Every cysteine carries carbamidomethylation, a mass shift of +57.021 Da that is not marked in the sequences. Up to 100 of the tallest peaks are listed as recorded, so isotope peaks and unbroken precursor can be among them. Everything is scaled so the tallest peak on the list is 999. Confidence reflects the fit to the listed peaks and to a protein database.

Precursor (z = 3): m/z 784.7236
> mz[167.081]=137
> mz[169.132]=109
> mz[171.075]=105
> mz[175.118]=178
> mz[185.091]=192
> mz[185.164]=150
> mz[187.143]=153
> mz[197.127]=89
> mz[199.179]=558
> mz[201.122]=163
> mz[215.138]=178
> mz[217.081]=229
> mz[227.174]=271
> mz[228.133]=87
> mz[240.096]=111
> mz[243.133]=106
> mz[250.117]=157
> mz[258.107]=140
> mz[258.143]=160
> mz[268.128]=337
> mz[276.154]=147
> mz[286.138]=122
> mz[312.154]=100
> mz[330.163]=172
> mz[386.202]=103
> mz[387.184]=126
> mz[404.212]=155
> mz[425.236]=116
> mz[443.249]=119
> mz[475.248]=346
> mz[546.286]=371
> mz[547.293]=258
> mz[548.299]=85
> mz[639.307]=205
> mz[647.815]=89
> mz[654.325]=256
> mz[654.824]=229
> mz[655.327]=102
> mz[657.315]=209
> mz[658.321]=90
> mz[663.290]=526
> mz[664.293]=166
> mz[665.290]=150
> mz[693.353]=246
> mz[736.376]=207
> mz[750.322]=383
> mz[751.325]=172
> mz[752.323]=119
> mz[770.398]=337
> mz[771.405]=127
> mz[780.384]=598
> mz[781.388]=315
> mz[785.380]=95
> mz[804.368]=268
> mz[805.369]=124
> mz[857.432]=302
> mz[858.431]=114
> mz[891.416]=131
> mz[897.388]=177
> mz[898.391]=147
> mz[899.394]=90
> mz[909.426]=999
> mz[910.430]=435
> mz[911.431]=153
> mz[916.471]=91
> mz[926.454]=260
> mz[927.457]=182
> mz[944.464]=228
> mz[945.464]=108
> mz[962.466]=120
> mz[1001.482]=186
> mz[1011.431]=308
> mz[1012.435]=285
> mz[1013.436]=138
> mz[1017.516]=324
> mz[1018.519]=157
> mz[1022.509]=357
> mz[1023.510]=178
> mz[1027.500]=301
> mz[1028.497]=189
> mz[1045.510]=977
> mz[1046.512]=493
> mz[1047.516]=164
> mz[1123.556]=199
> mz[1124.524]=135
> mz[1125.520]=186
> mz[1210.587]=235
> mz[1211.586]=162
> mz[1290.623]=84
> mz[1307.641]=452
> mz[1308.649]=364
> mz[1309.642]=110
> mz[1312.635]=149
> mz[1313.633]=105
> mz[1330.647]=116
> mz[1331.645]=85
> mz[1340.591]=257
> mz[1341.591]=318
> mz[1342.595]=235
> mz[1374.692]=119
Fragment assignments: y2+ = 276.154, y3+ = 404.212, y4+ = 475.248, y5+ = 546.286, y6+ = 693.353, y7+ = 780.384, y8+ = 909.426, y9+ = 1022.509, y10+ = 1123.556, y11+ = 1210.587, y12+ = 1307.641, y12++ = 654.325, b5+ = 657.315, b6+ = 770.398, b7+ = 857.432, b8+ = 944.464, b9+ = 1045.510, b12+ = 1330.647, y2-H2O+ = 258.143, y3-H2O+ = 386.202, y3-NH3+ = 387.184, y8-H2O+ = 891.416, y12-NH3+ = 1290.623, b5-H2O+ = 639.307, b8-H2O+ = 926.454, b9-H2O+ = 1027.500, b12-H2O+ = 1312.635, a8+ = 916.471, a9+ = 1017.516, internal PS-H2O = 167.081, internal PS = 185.091, internal TI-CO = 187.143, internal TI-H2O = 197.127, internal LL-CO = 199.179, internal LS = 201.122, internal TI = 215.138, internal ES = 217.081, internal LL = 227.174, internal QE-H2O = 240.096, internal EL = 243.133, internal QE = 258.107, internal STP-H2O = 268.128, internal STP = 286.138, internal IES-H2O = 312.154, internal IES = 330.163, internal ELLS = 443.249, y5+ M+1 = 547.293, y5+ M+2 = 548.299, y12++ M+1 = 654.824, y12++ M+2 = 655.327, b5+ M+1 = 658.321, b6+ M+1 = 771.405, y7+ M+1 = 781.388, b7+ M+1 = 858.431, y8+ M+1 = 910.430, y8+ M+2 = 911.431, b8-H2O+ M+1 = 927.457, b8+ M+1 = 945.464, a9+ M+1 = 1018.519, y9+ M+1 = 1023.510, b9-H2O+ M+1 = 1028.497, b9+ M+1 = 1046.512, b9+ M+2 = 1047.516, y11+ M+1 = 1211.586, y12+ M+1 = 1308.649, y12+ M+2 = 1309.642, b12-H2O+ M+1 = 1313.633, b12+ M+1 = 1331.645
Possible identities:
1. EERELLSSTPSTIESFAAQEK | confident, 99%
Chemical formula: C100H162N26O39 | Monoisotopic mass: 2351.1492 Da | Share of listed intensity explained: 73% | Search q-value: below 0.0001 | Protein match: LUC7-like 3 pre-mRNA splicing factor (luc7l3, A0A671UZ46) | Location: 168-188 | Species: Sparus aurata | Observed mass: 2351.149 Da

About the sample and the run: Taxonomy: Sparus aurata. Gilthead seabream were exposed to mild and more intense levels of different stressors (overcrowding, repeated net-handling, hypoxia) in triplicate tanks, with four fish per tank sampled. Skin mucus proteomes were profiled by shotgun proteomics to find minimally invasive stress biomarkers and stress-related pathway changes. Sample details: material: skin mucus; treatment: hypoxia. Peptides were produced with trypsin as the protease. The mass spectrometer used for acquisition was Q Exactive.